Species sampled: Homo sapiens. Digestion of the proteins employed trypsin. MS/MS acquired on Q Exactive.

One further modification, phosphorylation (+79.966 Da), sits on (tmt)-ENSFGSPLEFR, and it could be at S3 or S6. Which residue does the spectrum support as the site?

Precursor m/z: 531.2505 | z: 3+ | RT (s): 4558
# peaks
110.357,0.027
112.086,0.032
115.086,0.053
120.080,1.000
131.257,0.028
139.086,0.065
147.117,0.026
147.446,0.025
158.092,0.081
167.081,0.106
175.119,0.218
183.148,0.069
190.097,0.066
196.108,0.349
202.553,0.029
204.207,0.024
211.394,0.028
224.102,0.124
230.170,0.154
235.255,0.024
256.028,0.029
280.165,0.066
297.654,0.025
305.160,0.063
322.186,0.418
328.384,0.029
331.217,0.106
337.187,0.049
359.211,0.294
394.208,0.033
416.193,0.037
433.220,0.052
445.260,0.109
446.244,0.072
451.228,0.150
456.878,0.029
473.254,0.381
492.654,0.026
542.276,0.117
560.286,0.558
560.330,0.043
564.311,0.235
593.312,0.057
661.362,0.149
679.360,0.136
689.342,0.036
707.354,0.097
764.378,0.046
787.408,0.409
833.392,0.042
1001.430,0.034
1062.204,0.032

Assigned site S6: (tmt)-ENSFGS(ph)PLEFR. On the basis of b3 at 560.286, b4 at 707.354 and b5 at 764.378, the site that fits is S6, not S3.

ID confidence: 99%
Peak identities:
mz,ion
112.086,imm. R-NH3
120.080,imm. F
158.092,y1-NH3
175.119,y1
230.170,intact tag
305.160,y2-NH3
322.186,y2
331.217,a1
359.211,b1
394.208,y7-H3PO4++
433.220,y3-H2O
445.260,a2
451.228,y3
473.254,b2
542.276,b3-H2O
560.286,b3
564.311,y4
661.362,y5
679.360,a4
689.342,b4-H2O
707.354,b4
764.378,b5
787.408,y7-H3PO4
833.392,b6-H3PO4